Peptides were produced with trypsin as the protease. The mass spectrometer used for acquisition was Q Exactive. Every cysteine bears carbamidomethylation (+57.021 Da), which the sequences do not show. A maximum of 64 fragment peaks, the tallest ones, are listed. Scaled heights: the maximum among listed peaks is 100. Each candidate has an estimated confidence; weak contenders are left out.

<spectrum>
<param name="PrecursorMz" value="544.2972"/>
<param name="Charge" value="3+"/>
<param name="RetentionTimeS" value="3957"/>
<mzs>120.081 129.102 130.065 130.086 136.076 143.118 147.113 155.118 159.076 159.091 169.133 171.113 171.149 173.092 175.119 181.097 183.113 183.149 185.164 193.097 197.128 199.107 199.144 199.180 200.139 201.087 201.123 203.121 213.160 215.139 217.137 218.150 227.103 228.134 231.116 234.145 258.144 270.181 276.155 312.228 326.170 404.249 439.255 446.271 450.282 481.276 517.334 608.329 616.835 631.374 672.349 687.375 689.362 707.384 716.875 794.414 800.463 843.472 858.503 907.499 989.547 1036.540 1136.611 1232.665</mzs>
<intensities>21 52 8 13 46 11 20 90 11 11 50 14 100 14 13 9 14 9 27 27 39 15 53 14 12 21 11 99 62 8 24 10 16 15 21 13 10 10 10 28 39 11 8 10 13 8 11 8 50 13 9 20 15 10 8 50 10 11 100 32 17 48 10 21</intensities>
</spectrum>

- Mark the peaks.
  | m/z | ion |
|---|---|
| 120.081 | immonium F |
| 129.102 | y(1)-H2O |
| 130.086 | y(1)-NH3 |
| 147.113 | y(1) |
| 171.149 | a(2) |
| 199.144 | b(2) |
| 270.181 | b(3) |
| 326.170 | int. EPV |
| 439.255 | int. PVEL |
| 450.282 | y(3) |
| 616.835 | y(10)^2 |
| 672.349 | y(11)-H2O^2 |
| 707.384 | y(5) |
| 716.875 | y(12)^2 |
| 794.414 | y(6) |
| 907.499 | y(7) |
| 1036.540 | y(8) |
| 1232.665 | y(10) |

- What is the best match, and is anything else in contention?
  VVAEPVELSQEFRK
Probability: 0.99
Probably mixed in: VMGGINLAVSK (2+), giving b(2) 231.116, y(2) 234.145, y(4) 404.249, y(5) 517.334, y(6) 631.374, y(9) 858.503, y(10) 989.547